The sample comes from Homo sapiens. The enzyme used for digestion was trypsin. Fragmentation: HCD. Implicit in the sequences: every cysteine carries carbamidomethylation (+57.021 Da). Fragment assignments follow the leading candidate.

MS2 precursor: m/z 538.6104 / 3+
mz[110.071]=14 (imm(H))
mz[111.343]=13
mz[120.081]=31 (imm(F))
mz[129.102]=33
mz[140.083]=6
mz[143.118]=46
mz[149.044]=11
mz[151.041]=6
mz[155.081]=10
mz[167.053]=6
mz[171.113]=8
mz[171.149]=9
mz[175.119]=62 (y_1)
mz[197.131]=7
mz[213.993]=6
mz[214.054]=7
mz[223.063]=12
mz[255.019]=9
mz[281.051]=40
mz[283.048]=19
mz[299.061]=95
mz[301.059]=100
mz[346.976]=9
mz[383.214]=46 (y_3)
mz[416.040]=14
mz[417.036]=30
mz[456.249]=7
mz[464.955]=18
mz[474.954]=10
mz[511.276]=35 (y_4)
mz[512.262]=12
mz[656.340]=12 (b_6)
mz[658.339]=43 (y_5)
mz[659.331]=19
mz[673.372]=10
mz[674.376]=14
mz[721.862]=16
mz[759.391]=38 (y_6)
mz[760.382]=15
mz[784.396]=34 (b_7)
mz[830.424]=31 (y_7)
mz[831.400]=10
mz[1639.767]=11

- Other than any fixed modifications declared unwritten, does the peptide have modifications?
  Yes, it carries acetylation on the N-terminus.

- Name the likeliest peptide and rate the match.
  [Acetyl]-GRLESAQATFQAHR
Est. probability: 99%